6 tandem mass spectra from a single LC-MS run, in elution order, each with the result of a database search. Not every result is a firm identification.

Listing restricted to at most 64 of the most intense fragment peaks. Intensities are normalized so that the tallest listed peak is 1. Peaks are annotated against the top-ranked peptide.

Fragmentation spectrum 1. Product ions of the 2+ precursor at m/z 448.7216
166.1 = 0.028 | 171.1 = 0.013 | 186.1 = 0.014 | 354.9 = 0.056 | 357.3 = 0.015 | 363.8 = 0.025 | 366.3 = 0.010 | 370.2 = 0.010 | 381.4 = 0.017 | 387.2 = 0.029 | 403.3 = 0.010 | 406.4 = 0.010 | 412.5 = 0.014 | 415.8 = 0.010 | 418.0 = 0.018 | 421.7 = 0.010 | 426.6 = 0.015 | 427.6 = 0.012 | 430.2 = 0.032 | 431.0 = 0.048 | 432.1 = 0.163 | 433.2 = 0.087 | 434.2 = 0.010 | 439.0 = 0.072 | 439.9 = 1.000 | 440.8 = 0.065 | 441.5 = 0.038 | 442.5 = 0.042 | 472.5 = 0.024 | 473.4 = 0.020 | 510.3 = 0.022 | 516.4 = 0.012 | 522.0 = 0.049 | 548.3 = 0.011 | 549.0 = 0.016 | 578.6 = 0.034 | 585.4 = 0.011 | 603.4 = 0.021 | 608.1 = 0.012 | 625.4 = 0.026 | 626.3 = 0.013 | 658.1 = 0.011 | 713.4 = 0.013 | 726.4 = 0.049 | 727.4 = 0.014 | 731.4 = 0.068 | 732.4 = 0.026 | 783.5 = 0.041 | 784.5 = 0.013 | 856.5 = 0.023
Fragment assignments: 439.9 [parent-18^2]; 731.4 [b(7)]; 726.4 [y(6)]; 783.5 [y(7)]; 387.2 [b(4)]; 166.1 [y(1)]; 732.4 [b(7)+i]; 625.4 [y(5)]; 363.8 [y(6)^2]; 510.3 [y(4)]; 603.4 [b(6)]; 727.4 [y(6)+i]; 784.5 [y(7)+i]; 626.3 [y(5)+i]
Shortlist:
- LGTDESKF (0.99)
PTMs: none
Elemental formula: C39H61N9O15
Share of listed intensity explained: 57%
Measured neutral mass: 895.429 Da

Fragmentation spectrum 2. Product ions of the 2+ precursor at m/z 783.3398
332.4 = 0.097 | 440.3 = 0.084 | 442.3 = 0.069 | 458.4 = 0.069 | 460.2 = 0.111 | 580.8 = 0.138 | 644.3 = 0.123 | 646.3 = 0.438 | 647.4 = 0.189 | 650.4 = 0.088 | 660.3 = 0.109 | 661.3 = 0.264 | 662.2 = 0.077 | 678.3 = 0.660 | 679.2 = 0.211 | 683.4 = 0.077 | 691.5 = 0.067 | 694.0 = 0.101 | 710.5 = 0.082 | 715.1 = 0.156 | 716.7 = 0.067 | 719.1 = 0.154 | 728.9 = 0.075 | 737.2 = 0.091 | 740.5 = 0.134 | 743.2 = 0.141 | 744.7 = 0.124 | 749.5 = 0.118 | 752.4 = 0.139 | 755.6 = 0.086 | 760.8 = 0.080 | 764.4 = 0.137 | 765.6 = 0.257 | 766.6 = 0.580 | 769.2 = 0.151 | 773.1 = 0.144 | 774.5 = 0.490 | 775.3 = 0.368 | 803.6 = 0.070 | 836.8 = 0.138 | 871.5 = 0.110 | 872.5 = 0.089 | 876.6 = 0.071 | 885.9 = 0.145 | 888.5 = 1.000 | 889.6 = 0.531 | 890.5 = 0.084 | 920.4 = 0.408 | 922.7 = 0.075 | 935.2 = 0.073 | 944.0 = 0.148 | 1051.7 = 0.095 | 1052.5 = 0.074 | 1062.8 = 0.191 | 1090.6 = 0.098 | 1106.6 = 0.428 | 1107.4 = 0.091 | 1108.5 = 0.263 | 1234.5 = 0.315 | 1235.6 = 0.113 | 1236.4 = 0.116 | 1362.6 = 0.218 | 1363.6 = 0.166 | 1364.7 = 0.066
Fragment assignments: 888.5 [y(7)]; 678.3 [b(6)]; 889.6 [y(7)+i]; 646.3 [y(5)]; 1106.6 [b(9)]; 920.4 [b(8)]; 1234.5 [b(10)]; 661.3 [b(6)-17]; 1108.5 [y(9)]; 1362.6 [b(11)]; 679.2 [b(6)+i]; 647.4 [y(5)+i]; 1363.6 [b(11)+i]; 1236.4 [y(10)]; 1235.6 [b(10)+i]; 460.2 [y(4)]; 660.3 [b(6)-18]; 440.3 [b(4)-18]; 662.2 [b(6)-17+i]; 442.3 [y(4)-18]
Shortlist:
- NQSQGYNQWQQGQ (0.99)
PTMs: none
Elemental formula: C65H92N22O24
Share of listed intensity explained: 49%
Measured neutral mass: 1564.665 Da

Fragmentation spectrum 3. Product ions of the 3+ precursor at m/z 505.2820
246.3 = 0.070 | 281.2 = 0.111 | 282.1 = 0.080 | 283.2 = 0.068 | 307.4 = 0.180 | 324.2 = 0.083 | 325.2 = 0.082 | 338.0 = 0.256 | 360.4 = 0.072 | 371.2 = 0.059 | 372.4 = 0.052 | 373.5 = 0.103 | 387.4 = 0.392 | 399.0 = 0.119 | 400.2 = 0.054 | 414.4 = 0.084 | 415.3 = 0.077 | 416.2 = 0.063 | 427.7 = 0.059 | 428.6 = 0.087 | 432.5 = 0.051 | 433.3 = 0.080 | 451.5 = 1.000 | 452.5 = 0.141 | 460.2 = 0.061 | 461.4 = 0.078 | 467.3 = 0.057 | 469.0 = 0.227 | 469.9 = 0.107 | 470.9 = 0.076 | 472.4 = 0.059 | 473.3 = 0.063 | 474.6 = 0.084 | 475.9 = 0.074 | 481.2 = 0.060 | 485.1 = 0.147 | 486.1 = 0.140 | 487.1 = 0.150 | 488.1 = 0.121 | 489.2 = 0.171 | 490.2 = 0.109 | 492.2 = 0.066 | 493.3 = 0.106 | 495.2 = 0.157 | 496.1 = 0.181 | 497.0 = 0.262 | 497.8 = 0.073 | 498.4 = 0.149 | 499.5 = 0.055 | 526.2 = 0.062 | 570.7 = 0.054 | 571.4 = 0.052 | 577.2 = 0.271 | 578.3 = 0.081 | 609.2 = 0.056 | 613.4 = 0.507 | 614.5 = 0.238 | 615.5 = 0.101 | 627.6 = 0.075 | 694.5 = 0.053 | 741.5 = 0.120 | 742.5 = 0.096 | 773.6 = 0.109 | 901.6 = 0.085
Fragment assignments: 451.5 [b(9)^2]; 613.4 [y(5)]; 387.4 [b(8)^2]; 577.2 [b(6)]; 338.0 [b(7)^2 or b(3)]; 614.5 [y(5)+i]; 307.4 [y(5)^2]; 498.4 [y(4)-18]; 741.5 [y(6)]; 773.6 [b(8)]; 901.6 [b(9)]; 578.3 [b(6)+i]; 499.5 [y(4)-18+i]
Shortlist:
- SHIAPAPVQPPMIR (0.60)
- something else (0.40)
Measured neutral mass: 1512.824 Da

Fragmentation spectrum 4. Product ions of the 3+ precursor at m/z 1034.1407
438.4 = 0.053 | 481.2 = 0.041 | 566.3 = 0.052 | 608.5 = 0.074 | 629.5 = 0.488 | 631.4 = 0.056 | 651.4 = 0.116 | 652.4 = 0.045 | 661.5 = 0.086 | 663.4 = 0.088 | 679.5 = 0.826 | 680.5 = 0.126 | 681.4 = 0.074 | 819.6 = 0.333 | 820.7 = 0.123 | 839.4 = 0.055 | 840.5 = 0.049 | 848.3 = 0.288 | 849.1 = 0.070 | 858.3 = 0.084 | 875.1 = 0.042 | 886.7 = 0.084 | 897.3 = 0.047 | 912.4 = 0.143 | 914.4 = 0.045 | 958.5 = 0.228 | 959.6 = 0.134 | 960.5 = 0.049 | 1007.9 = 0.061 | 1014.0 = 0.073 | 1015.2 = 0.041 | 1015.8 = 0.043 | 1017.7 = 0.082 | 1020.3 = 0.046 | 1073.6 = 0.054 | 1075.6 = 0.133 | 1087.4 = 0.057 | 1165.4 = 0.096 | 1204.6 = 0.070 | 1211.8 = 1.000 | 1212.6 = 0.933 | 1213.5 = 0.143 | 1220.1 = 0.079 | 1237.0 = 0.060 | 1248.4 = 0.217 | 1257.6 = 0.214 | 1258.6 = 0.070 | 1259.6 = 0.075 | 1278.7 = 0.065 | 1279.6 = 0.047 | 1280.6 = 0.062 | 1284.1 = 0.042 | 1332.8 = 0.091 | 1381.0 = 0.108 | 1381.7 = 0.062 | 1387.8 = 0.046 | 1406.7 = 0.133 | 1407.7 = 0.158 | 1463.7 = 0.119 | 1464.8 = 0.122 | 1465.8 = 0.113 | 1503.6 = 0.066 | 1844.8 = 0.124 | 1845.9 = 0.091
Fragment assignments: 1211.8 [y(25)^2]; 679.5 [b(8)]; 629.5 [y(13)^2]; 819.6 [y(17)^2]; 848.3 [y(18)^2]; 958.5 [y(10)]; 1257.6 [y(13)]; 959.6 [y(10)+i]; 1406.7 [b(15)]; 680.5 [b(8)+i]; 1464.8 [b(16)+i]; 1463.7 [b(16)]; 651.4 [a(8)]; 1381.0 [y(29)^2]; 661.5 [b(8)-18]; 858.3 [b(19)^2]; 1014.0 [y(21)^2]; 1258.6 [y(13)+i]; 1278.7 [b(14)]; 1087.4 [y(11)]; 438.4 [b(5)]; 566.3 [b(13)^2]; 1279.6 [b(14)+i]
Shortlist:
- GLP(+15.99)GPP(+15.99)GAP(+15.99)GPQGFQGPPGEP(+15.99)GEPGASGPM(+15.99)GP(+15.99)R (0.15)
- GLP(+15.99)GPP(+15.99)GAP(+15.99)GPQGFQGPPGEP(+15.99)GEPGASGP(+15.99)M(+15.99)GPR (0.15)
- something else (0.70)
Same sequence; the site is what is uncertain.
Measured neutral mass: 3099.400 Da

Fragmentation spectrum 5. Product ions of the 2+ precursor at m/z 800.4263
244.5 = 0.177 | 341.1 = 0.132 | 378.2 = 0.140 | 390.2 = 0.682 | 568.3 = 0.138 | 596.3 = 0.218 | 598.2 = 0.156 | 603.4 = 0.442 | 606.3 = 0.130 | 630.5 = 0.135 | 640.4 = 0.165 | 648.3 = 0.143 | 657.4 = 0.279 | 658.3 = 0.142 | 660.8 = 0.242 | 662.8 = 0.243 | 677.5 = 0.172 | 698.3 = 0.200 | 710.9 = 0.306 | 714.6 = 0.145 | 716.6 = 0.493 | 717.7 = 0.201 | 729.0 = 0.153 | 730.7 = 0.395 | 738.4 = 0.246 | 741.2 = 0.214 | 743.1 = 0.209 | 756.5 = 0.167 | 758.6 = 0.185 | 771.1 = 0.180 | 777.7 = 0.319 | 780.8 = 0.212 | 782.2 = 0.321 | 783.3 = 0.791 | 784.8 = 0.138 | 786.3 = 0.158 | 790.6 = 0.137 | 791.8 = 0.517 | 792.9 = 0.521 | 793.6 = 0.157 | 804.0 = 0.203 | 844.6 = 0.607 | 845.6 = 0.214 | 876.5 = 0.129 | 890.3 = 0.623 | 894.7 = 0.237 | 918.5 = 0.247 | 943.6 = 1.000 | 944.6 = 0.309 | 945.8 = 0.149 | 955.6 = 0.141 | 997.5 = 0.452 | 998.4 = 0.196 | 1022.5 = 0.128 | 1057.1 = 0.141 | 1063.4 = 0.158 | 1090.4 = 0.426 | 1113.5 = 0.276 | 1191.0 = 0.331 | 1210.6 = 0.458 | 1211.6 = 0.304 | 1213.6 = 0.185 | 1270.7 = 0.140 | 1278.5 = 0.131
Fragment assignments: 943.6 [y(9)]; 390.2 [y(4)]; 844.6 [y(8)]; 791.8 [parent-18^2]; 716.6 [y(7)]; 1210.6 [b(13)]; 997.5 [b(11)]; 603.4 [y(6)]; 944.6 [y(9)+i]; 1211.6 [b(13)+i]; 657.4 [b(8)]; 738.4 [b(9)-18]; 845.6 [y(8)+i]; 717.7 [y(7)+i]; 998.4 [b(11)+i]; 756.5 [b(9)]; 658.3 [b(8)+i]
Shortlist:
- AAAGSGEIVQLNVGGTR (0.90)
PTMs: none
Elemental formula: C66H114N22O24
Share of listed intensity explained: 39%
Measured neutral mass: 1598.838 Da

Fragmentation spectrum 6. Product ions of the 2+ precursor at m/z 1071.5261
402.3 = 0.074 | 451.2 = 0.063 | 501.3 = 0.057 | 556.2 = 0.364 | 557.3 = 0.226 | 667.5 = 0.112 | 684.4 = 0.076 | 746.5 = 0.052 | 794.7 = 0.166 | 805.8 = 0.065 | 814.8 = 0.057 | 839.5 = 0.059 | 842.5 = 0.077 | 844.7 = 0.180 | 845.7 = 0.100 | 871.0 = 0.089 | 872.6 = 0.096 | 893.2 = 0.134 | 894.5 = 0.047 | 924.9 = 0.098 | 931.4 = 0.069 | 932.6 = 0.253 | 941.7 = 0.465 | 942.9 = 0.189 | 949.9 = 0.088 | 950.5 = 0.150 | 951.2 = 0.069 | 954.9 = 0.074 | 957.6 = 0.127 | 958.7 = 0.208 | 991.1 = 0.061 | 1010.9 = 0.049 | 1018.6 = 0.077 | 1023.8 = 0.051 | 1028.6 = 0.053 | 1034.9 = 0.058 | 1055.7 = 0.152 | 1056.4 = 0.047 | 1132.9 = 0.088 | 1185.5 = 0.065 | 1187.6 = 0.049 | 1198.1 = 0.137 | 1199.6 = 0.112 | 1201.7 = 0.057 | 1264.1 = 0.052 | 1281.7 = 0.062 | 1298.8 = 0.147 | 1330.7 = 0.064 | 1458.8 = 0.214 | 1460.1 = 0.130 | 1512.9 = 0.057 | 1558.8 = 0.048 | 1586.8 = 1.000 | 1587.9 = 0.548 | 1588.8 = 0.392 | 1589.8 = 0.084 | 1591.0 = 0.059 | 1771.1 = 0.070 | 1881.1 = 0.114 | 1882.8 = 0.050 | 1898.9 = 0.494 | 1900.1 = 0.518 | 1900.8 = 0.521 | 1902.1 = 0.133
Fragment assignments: 1586.8 [b(14)]; 1587.9 [b(14)+i]; 1900.1 [b(17)+i]; 1898.9 [b(17)]; 941.7 [y(8)]; 556.2 [y(5)]; 1458.8 [b(13)]; 844.7 [b(8)]; 1055.7 [b(10)-17]; 1298.8 [y(11)]; 957.6 [b(9)]; 1881.1 [b(17)-18]; 667.5 [y(6)-17]; 845.7 [b(8)+i]; 842.5 [b(15)^2]; 684.4 [y(6)]; 1771.1 [b(16)]; 1185.5 [y(10)]; 1330.7 [b(12)]; 451.2 [b(5)-18]; 1281.7 [y(11)-17]; 1201.7 [b(11)]; 1558.8 [a(14)]
Shortlist:
- RGPTGYLVLDEEQQPSQPQ (0.99)
PTMs: none
Elemental formula: C92H144N26O33
Share of listed intensity explained: 53%
Measured neutral mass: 2141.038 Da

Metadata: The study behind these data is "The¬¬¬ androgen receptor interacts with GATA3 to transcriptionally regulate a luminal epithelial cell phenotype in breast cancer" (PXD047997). This sample is of Homo sapiens origin. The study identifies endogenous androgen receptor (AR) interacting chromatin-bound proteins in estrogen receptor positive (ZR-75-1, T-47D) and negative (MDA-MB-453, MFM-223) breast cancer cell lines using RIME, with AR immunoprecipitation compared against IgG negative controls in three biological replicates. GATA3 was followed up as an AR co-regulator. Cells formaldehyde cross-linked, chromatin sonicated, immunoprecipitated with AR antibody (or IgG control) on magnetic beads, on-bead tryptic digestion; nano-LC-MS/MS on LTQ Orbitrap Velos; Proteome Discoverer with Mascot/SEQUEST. Experimental condition: material: breast cancer cell line chromatin; extract: chromatin immunoprecipitation (RIME). Enzyme: trypsin. Fragmentation by CID; spectra measured on LTQ Orbitrap Velos. Fragment m/z values are accurate only to about 0.5.